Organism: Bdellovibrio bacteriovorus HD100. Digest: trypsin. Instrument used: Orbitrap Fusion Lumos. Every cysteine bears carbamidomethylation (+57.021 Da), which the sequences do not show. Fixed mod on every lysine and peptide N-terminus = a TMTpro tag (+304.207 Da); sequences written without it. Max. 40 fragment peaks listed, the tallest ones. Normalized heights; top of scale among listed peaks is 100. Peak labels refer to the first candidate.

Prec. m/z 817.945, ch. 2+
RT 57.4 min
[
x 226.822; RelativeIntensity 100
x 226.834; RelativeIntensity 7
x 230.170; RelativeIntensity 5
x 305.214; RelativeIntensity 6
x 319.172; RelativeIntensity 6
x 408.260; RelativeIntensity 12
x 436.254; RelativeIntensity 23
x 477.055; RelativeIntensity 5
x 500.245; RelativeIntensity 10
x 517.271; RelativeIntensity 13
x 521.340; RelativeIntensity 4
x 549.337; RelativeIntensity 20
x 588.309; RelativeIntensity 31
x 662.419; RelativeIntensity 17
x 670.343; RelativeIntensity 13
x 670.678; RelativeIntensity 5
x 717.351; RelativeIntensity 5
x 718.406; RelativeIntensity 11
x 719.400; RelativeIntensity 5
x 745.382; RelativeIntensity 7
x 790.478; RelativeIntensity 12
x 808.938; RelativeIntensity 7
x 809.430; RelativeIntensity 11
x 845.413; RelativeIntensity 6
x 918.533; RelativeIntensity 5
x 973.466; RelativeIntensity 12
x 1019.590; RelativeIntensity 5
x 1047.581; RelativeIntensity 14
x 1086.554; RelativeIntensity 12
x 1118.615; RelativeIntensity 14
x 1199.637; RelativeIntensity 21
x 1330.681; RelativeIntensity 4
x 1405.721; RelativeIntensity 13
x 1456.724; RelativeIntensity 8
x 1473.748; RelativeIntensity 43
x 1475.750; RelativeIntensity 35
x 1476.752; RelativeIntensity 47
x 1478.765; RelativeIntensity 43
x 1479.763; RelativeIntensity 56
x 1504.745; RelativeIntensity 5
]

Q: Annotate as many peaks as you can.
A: 319.172 is y3 +SGR, 517.271 is y5 +PT, 588.309 is y6 +A, 717.351 is y7 +E, 845.413 is y8 +Q, 973.466 is y9 +Q, 1086.554 is y10 +L, 1199.637 is y11 +L, 436.254 is b1 +M, 549.337 is b2 +L, 662.419 is b3 +L, 790.478 is b4 +Q, 918.533 is b5 +Q, 1047.581 is b6 +E, 1118.615 is b7 +A, 500.245 is y5-NH3, 408.260 is a1, 521.340 is a2, 1019.590 is a6, 808.938 is precursor-H2O²⁺, 809.430 is precursor-NH3²⁺, 305.214 is intact tag

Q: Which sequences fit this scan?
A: MLLQQEAPTSGR (0.99)